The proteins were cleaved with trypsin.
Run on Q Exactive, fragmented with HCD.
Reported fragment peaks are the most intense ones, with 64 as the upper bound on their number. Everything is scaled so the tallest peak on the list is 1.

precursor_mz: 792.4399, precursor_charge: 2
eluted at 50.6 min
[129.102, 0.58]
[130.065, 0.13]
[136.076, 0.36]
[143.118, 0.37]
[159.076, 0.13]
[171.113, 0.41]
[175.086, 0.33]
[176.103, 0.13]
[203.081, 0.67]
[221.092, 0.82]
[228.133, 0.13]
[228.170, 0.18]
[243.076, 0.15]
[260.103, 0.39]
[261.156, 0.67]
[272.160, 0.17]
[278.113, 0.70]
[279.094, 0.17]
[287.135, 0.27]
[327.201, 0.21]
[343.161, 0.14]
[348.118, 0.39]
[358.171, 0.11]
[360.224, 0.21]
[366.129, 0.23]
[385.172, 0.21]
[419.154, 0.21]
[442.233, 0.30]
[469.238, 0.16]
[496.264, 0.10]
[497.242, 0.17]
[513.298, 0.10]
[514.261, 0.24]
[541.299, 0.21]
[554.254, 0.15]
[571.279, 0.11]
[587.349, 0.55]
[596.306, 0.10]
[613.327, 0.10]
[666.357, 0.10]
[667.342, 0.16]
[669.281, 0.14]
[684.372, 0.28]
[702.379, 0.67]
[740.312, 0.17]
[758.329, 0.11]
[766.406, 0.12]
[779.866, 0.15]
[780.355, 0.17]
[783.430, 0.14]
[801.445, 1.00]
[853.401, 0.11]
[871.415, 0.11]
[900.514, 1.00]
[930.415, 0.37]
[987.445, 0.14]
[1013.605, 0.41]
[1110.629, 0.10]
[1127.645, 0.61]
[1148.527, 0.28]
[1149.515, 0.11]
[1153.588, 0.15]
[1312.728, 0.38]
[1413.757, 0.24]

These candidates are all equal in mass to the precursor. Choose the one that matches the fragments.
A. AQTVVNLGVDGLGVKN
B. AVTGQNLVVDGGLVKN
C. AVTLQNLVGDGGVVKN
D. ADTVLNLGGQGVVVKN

(B)
Matches (b and y ions) = 7 for A, 15 for B, 7 for C and 2 for D.

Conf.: 99%
Fragment annotation: a2 143.118; int(TG) 159.076; b2 171.113; int(NL) 228.133; int(VK) 228.170; y2 261.156; b3 272.160; int(TGQ) 287.135; int(NLV) 327.201; int(DGGL) 343.161; y3 360.224; y5-NH3 513.298; b6-NH3 554.254; b6 571.279; y6 587.349; b7-H2O 666.357; b7-NH3 667.342; b7 684.372; y7 702.379; b8-NH3 766.406; b8 783.430; y8 801.445; y9 900.514; y10 1013.605; y11-NH3 1110.629; y11 1127.645; y13 1312.728; y14 1413.757